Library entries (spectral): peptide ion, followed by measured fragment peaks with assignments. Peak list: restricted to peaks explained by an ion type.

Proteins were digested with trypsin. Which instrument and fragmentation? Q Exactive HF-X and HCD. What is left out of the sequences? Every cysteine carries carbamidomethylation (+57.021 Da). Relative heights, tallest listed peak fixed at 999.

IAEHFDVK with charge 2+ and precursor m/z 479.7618
	110.073 [999] "imm H"
	129.104 [377] "y1-H2O"
	130.088 [189] "y1-NH3"
	147.115 [374] "y1"
	157.136 [249] "a2"
	185.131 [162] "b2"
	246.185 [543] "y2"
	267.114 [102] "internal EH"
	400.167 [149] "internal HFD"
	423.220 [113] "y7 2+"
	451.237 [79] "b4"
	508.284 [122] "y4"
	529.211 [108] "internal EHFD"
	645.347 [133] "y5"
	713.336 [244] "b6"
	774.388 [141] "y6"
	845.430 [248] "y7"
Estimated probability: 0.99

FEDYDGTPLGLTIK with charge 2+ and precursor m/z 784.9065
	102.057 [49] "imm E"
	120.083 [999] "imm F"
	129.104 [122] "y1-H2O"
	130.089 [59] "y1-NH3"
	136.078 [146] "imm Y"
	147.115 [147] "y1"
	245.080 [87] "internal ED"
	249.127 [906] "a2"
	251.106 [165] "internal DY-CO"
	260.201 [78] "y2"
	277.123 [650] "b2"
	279.102 [87] "internal DY"
	361.250 [219] "y3"
	392.151 [730] "b3"
	394.130 [58] "internal DYD"
	474.335 [52] "y4"
	482.306 [65] "internal PLGLT"
	531.358 [194] "y5"
	670.243 [57] "b5"
	741.498 [862] "y7"
	842.548 [98] "y8"
	881.563 [63] "y9-H2O"
	899.569 [426] "y9"
	996.581 [77] "y10-H2O"
	1014.598 [439] "y10"
	1177.666 [208] "y11"
	1274.686 [60] "y12-H2O"
	1292.693 [384] "y12"
Estimated probability: 0.99

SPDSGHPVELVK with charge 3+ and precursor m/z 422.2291
	110.073 [480] "imm H"
	129.104 [427] "y1-H2O"
	130.088 [485] "y1-NH3"
	147.115 [691] "y1"
	157.100 [752] "a2"
	185.095 [349] "b2"
	326.177 [171] "internal PVE"
	342.723 [634] "y6 2+"
	393.218 [999] "y11 3+"
	397.152 [272] "internal DSGH"
	439.263 [248] "internal PVEL"
	483.282 [245] "y9 2+"
	488.316 [172] "y4"
	494.203 [233] "internal PDSGH"
	540.795 [667] "y10 2+"
	589.323 [243] "y11 2+"
	684.439 [692] "y6"
Estimated probability: 0.99